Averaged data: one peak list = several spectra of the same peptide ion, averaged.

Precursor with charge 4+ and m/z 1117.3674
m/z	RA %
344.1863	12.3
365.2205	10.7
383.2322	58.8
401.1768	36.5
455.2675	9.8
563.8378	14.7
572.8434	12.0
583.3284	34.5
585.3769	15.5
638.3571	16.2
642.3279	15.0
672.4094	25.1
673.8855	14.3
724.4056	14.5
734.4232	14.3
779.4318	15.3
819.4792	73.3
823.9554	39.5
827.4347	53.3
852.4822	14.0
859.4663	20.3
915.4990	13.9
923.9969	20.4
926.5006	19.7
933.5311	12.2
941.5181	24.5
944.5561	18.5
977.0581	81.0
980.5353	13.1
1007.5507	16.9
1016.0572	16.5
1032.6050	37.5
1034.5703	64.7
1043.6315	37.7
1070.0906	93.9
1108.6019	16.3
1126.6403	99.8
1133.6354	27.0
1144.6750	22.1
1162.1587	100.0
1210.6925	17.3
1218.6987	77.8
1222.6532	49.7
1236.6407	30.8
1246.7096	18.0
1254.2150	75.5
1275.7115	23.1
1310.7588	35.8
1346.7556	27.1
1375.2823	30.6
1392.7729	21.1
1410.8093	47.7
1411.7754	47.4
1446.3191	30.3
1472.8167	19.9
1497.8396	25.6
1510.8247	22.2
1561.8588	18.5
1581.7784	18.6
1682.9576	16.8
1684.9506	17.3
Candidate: LTTVRYPIVTMATQAAELALALADNRPLPEITNVFSPTLVR (high)
Elemental formula: C201H333N53O59S; Backbone bonds with an ion: 26 of 40; Taxon: Escherichia coli; Residues whose order the peaks leave open: L1-Y6, P7-I8, N25-R26, P27-L28, P29-E30, N33-V34, P37-R41
Marked peaks: y5 (585.38); y6 +S (672.41); y7 +F (819.48); y9 +NV (1032.61); y10 +T (1133.64); y11 +I (1246.71); y13 +PE (1472.82); y15 +PL (1682.96); y17^2 +NR (977.06); y18^2 +D (1034.57); y19^2 +A (1070.09); y20^2 +L (1126.64); y21^2 +A (1162.16); y22^2 +L (1218.70); y23^2 +A (1254.22); y24^2 +L (1310.76); y25^2 +E (1375.28); y26^2 +A (1410.81); y27^2 +A (1446.32); b6 (734.42); b8 +PI (944.56); b9 +V (1043.63); b10 +T (1144.68); b10^2 (572.84); b11 +M (1275.71); b11^2 (638.36); b12 +A (1346.76); b12^2 (673.89); b13^2 +T (724.41); b15^2 +QA (823.96); b16^2 +A (859.47); b17^2 +E (924.00); b18^2 +L (980.54); b19^2 +A (1016.06); b26^2 (1392.77); b28^2 +PL (1497.84); b10-H2O^2 (563.84); b14-H2O^2 (779.43); b17-NH3^2 (915.50); b19-NH3^2 (1007.55); int(EIT) (344.19)

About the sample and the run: The material is from Escherichia coli. Fragmentation mode: HCD.